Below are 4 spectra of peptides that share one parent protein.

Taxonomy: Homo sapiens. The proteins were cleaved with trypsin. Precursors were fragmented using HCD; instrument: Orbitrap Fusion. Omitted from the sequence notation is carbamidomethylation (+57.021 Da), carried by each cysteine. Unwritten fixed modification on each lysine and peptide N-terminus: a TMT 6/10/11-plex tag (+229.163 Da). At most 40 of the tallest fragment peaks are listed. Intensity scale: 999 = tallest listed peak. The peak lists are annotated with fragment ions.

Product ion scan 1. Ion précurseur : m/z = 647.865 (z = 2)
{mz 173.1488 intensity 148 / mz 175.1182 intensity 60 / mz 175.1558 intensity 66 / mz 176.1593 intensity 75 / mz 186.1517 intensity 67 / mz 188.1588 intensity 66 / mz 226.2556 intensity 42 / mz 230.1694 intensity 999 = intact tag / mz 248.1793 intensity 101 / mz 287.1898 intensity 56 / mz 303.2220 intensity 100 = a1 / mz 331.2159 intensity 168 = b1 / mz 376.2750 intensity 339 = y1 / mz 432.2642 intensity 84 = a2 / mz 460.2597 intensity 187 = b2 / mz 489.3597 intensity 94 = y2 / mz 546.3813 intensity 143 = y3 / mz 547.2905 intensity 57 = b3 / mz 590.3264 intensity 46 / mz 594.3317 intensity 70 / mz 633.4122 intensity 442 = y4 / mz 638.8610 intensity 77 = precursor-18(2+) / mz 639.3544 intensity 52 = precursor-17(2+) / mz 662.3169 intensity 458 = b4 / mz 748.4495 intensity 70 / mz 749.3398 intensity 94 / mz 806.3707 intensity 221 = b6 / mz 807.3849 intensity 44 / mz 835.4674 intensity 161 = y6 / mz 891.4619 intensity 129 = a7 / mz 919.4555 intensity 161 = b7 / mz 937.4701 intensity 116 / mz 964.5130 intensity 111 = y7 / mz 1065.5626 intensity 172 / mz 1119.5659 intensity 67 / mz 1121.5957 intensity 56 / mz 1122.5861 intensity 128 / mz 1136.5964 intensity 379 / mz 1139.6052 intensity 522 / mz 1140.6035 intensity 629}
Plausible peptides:
#1 TESDSGLK (99%)

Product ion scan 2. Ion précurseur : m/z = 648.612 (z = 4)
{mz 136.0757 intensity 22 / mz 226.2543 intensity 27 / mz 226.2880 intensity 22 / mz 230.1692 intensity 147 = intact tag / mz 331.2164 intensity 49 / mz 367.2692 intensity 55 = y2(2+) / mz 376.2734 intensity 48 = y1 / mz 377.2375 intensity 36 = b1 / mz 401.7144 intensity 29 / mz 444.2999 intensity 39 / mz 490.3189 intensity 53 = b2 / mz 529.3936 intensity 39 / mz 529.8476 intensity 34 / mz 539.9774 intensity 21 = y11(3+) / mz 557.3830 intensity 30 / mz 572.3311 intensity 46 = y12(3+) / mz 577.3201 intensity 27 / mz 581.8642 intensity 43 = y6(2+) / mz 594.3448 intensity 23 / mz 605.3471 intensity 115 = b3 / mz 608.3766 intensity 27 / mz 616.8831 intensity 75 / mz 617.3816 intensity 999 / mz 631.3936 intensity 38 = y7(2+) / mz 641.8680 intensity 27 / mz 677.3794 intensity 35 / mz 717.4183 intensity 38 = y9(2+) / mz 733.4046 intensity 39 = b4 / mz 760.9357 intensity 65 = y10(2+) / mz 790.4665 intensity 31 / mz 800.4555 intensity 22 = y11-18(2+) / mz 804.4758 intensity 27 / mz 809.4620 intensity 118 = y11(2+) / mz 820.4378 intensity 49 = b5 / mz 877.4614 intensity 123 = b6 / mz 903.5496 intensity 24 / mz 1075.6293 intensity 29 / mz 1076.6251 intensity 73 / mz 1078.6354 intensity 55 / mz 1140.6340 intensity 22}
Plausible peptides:
#1 FLDQSGPPSGDVNSLDKK (99%)

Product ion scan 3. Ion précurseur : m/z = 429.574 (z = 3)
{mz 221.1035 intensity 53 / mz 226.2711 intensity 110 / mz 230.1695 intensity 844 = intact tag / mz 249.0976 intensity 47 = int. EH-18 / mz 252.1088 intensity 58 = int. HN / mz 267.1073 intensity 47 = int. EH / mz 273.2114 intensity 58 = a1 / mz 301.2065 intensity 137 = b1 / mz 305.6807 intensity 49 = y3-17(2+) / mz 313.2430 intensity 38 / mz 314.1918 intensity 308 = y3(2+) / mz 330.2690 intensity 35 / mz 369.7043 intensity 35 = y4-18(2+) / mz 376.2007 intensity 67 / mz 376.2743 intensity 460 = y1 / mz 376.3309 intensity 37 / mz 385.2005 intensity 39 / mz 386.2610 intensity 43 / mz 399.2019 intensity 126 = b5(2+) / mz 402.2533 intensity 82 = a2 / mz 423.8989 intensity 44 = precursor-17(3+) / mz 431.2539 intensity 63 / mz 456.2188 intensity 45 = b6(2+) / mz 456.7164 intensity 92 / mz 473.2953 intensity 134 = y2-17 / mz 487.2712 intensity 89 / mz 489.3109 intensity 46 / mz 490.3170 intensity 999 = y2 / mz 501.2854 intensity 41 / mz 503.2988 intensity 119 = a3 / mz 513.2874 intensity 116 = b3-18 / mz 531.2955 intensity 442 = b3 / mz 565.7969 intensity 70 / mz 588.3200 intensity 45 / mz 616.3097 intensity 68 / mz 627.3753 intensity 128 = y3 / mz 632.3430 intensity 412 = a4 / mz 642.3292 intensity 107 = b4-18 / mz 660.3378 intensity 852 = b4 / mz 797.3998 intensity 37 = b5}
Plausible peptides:
#1 AETEHNK (99%)

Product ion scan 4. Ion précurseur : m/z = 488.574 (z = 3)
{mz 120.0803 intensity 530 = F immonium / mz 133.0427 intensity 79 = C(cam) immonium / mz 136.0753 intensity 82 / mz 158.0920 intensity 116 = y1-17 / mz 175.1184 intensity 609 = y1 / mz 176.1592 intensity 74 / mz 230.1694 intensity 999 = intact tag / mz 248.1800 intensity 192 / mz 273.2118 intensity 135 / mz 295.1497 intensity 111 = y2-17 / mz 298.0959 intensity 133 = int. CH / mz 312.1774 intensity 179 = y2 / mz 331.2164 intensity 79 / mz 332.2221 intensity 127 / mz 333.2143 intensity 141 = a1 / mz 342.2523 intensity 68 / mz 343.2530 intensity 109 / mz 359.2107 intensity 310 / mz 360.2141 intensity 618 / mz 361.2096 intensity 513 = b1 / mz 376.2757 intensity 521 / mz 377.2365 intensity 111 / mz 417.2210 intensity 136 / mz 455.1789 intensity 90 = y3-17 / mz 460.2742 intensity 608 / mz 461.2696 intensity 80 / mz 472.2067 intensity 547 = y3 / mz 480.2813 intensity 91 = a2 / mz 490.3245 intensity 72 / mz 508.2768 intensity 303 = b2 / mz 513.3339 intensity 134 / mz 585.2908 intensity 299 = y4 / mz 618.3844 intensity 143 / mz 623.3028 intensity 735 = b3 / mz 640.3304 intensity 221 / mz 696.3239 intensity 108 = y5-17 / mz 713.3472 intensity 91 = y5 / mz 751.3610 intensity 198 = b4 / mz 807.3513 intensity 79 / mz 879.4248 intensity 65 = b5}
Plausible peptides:
#1 MFDQQICHR (99%)

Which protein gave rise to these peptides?
A-kinase anchor protein 13 (AKAP13, Q12802).